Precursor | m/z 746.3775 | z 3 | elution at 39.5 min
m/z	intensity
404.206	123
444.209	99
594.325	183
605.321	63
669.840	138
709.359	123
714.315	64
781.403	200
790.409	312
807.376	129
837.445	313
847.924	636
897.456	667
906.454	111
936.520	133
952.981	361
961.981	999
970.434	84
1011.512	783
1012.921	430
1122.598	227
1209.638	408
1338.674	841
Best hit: TNVEVDQIESWVKDFKDGK - 0.99
Modified residues: none; Formula: C99H153N25O34; Monoisotopic mass: 2236.1012 Da; Matched intensity: 87%; Cleavages seen: 12 of 18; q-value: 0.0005
Assigned peaks: 961.981 [y16^2+]; 1338.674 [y11]; 1011.512 [y17^2+]; 897.456 [y15^2+]; 847.924 [y14^2+]; 1209.638 [y10]; 952.981 [y16-H2O^2+]; 837.445 [y7]; 790.409 [y13^2+]; 1122.598 [y9]; 781.403 [y13-H2O^2+]; 594.325 [y5]; 669.840 [y11^2+]; 936.520 [y8]; 709.359 [y6]; 444.209 [b4]; 605.321 [y10^2+]

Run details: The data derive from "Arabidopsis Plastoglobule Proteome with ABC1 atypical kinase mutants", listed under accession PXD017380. In terms of species, the sample is from Arabidopsis thaliana. Sample details: strain: Col-0; time: 2.5 weeks growth; medium: soil, 16 hour photoperiod. The protease here was trypsin. MS/MS acquired on Q Exactive.